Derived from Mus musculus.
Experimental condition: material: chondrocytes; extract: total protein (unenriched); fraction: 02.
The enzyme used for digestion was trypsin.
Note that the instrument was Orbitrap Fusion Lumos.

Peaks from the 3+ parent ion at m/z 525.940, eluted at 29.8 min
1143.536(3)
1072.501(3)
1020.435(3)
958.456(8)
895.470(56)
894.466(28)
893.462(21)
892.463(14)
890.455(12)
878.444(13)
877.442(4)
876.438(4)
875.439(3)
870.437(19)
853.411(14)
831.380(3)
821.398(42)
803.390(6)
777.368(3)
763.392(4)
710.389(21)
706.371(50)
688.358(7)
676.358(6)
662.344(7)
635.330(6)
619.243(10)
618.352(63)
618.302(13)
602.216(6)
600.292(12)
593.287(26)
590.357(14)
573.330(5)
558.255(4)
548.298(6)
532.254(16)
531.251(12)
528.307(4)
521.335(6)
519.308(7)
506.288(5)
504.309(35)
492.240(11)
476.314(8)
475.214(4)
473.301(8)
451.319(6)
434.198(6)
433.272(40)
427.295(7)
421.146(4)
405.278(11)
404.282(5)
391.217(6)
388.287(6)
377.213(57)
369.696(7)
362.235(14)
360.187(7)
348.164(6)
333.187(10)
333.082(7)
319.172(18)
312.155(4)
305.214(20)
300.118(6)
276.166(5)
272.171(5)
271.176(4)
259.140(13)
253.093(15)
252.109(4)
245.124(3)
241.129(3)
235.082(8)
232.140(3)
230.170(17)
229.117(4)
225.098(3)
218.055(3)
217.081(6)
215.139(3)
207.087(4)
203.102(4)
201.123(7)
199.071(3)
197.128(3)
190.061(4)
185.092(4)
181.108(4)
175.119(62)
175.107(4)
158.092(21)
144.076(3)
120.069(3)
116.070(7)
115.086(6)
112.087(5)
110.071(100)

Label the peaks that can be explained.
| m/z | ion |
|---|---|
| 110.07 | immonium H |
| 112.09 | immonium R-NH3 |
| 158.09 | y1-NH3 |
| 175.11 | int TT-CO |
| 175.12 | y1 |
| 185.09 | int TT-H2O |
| 197.13 | int LT-H2O |
| 199.07 | int TD-H2O |
| 201.12 | int DL-CO |
| 203.10 | int TT |
| 215.14 | int LT |
| 217.08 | int TD |
| 225.10 | int HD-CO |
| 229.12 | int DL |
| 252.11 | int NH |
| 253.09 | int HD |
| 259.14 | y2-NH3 |
| 276.17 | y2 |
| 305.21 | cleaved tag |
| 360.19 | y3-NH3 |
| 362.24 | b1 |
| 369.70 | b5-NH3^2 |
| 377.21 | y3 |
| 405.28 | a2 |
| 433.27 | b2 |
| 475.21 | y4-NH3 |
| 476.31 | a3 |
| 492.24 | y4 |
| 504.31 | b3 |
| 590.36 | a4 |
| 593.29 | y5 |
| 618.35 | b4 |
| 688.36 | y6-H2O |
| 706.37 | y6 |
| 803.39 | y7-H2O |
| 821.40 | y7 |
| 853.41 | b6-NH3 |
| 870.44 | b6 |
| 958.46 | y8 |
| 1072.50 | y9 |
| 1143.54 | y10 |

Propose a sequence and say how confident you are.
[+304.2071]-GAANHDLTDTTR - 0.99

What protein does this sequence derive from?
DISP complex protein LRCH3 (Lrch3, Q8BVU0), residues 75 to 86.